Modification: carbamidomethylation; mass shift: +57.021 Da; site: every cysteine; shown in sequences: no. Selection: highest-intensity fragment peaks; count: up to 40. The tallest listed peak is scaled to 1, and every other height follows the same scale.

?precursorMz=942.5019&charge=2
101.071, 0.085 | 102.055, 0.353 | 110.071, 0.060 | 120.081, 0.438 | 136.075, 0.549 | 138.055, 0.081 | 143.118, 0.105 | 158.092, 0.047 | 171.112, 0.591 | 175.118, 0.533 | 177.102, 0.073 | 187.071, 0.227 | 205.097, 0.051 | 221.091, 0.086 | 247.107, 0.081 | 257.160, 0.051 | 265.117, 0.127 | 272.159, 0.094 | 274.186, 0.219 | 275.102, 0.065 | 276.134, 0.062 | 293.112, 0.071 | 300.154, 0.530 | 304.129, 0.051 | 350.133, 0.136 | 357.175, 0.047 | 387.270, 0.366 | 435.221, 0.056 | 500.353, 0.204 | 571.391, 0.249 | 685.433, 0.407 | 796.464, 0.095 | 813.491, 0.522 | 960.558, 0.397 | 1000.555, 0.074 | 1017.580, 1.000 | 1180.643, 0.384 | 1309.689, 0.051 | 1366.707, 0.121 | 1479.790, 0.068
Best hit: FEKLGEYGFQNALIVR
Certainty: 0.99
Chemical formula: C88H134N22O24 | Calculated mass: 1882.9941 Da | Cleavages seen: 13 of 15 | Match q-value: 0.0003 | Organism: Bos taurus | Precursor neutral mass: 1882.989 Da | Cleavage: one end was not made by the enzyme | Stretches of unproven order: F1-K3
Identified fragments: {"175.118": "y1+", "274.186": "y2+", "387.270": "y3+", "500.353": "y4+", "571.391": "y5+", "685.433": "y6+", "813.491": "y7+", "960.558": "y8+", "1017.580": "y9+", "1180.643": "y10+", "1309.689": "y11+", "1366.707": "y12+", "1479.790": "y13+", "158.092": "y1-NH3+", "257.160": "y2-NH3+", "796.464": "y7-NH3+", "1000.555": "y9-NH3+", "143.118": "internal LG-CO", "171.112": "internal LG", "177.102": "internal GF-CO", "187.071": "internal GE", "205.097": "internal GF", "221.091": "internal YG", "265.117": "internal EY-CO", "275.102": "internal EY-H2O", "276.134": "internal FQ", "293.112": "internal EY", "300.154": "internal LGE", "350.133": "internal GEY", "101.071": "Imm-Q", "102.055": "Imm-E", "120.081": "Imm-F", "136.075": "Imm-Y"}

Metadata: Source species: Rattus norvegicus. Sample conditions: method: nanoLC-MS/MS, data-dependent acquisition, label-free. Cleaved with trypsin.